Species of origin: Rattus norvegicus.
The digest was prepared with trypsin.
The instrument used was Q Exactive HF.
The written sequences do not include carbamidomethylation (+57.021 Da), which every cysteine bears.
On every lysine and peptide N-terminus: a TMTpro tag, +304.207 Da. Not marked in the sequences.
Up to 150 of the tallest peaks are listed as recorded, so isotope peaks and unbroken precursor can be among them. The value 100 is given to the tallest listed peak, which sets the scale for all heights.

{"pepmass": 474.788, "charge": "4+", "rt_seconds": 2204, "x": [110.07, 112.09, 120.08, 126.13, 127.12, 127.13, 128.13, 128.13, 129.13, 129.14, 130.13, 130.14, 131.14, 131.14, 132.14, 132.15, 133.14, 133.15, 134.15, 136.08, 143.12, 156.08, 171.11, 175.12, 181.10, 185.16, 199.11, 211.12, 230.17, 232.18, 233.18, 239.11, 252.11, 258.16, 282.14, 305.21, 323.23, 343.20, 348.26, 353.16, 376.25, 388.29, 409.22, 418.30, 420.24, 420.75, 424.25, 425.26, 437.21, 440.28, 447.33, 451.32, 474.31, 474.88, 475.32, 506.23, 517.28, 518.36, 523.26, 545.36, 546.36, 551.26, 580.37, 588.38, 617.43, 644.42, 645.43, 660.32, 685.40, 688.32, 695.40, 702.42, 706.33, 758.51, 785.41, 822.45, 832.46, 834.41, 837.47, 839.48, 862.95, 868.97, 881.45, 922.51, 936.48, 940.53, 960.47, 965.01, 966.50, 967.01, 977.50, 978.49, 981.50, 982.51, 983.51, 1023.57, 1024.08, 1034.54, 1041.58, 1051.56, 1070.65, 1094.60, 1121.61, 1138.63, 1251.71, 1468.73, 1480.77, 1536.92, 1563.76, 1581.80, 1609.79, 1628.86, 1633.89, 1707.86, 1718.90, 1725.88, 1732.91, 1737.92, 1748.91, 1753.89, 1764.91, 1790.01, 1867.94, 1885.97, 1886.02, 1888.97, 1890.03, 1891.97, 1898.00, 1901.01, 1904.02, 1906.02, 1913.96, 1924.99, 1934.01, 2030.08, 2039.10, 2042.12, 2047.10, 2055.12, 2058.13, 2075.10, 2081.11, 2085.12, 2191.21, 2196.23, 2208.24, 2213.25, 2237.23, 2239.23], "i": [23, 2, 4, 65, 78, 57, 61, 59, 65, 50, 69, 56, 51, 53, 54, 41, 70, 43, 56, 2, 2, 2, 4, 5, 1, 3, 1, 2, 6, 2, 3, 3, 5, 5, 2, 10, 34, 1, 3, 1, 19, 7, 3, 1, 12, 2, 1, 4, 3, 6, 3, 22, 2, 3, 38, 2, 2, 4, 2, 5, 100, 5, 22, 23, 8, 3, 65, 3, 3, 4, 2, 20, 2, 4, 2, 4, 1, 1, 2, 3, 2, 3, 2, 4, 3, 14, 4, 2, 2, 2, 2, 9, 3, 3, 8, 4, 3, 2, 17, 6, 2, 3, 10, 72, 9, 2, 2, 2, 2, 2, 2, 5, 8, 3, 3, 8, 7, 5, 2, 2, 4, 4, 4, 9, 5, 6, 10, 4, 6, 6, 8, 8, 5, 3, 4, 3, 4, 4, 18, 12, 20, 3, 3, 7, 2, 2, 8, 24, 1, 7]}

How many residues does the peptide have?
Length: 12 residues.

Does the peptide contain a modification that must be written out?
Modifications to report: none.

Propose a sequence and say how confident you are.
AVAVLPTTHNHK, near certain

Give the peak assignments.
immonium H	110.07
reporter	126.13
reporter	127.12
reporter	127.13
reporter	128.13
reporter	128.13
reporter	129.13
reporter	129.14
reporter	130.13
reporter	130.14
reporter	131.14
reporter	131.14
reporter	132.14
reporter	132.15
reporter	133.14
reporter	133.15
reporter	134.15
int. VA-CO	143.12
int. VA	171.11
int. PT-H2O	181.10
int. PT	199.11
int. TH-CO	211.12
int. TH	239.11
int. HN	252.11
cleaved tag	305.21
y3-NH3²⁺	343.20
a1	348.26
int. THN	353.16
b1	376.25
y4²⁺	420.24
y4²⁺ iso1	420.75
int. PTTH	437.21
a2	447.33
y1	451.32
a3	518.36
b3	546.36
int. PTTHN	551.26
y2	588.38
a4	617.43
b4	645.43
y3-NH3	685.40
int. PTTHNH	688.32
y3	702.42
b5	758.51
y4-NH3	822.45
y4	839.48
y5-H2O	922.51
y5	940.53
y6-H2O	1023.57
y6	1041.58
y7-NH3	1121.61
y7	1138.63
y8	1251.71